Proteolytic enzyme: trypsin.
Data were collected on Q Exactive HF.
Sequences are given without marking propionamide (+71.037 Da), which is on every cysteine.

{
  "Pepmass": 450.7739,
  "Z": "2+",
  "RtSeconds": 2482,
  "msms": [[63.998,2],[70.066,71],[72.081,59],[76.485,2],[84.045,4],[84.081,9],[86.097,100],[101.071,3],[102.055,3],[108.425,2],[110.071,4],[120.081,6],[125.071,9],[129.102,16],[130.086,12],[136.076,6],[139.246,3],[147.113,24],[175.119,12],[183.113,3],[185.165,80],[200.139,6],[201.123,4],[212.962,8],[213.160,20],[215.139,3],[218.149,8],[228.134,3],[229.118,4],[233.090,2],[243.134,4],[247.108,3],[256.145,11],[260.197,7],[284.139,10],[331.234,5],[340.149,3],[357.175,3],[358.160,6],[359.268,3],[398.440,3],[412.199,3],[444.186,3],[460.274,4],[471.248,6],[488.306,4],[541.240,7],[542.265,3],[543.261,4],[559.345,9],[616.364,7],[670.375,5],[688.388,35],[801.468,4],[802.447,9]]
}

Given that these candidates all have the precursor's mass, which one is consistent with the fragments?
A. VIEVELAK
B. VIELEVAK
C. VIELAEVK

(A)
The b and y ion matches total 8 for A, 6 for B and 5 for C.

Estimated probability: 99%
Peaks accounted for:
86.10 immonium L/I
185.17 a2
72.08 immonium V
688.39 y6
147.11 y1
213.16 b2
129.10 y1-H2O
130.09 y1-NH3
84.08 immonium K-NH3
559.35 y5
218.15 y2
358.16 int. EVE
200.14 y2-H2O
471.25 int. IEVE
670.38 y6-H2O
331.23 y3
229.12 int. EV
460.27 y4
801.47 y7
243.13 int. IE
201.12 y2-NH3
84.05 immonium E-H2O
102.06 immonium E
340.15 int. EVE-H2O
215.14 int. IE-CO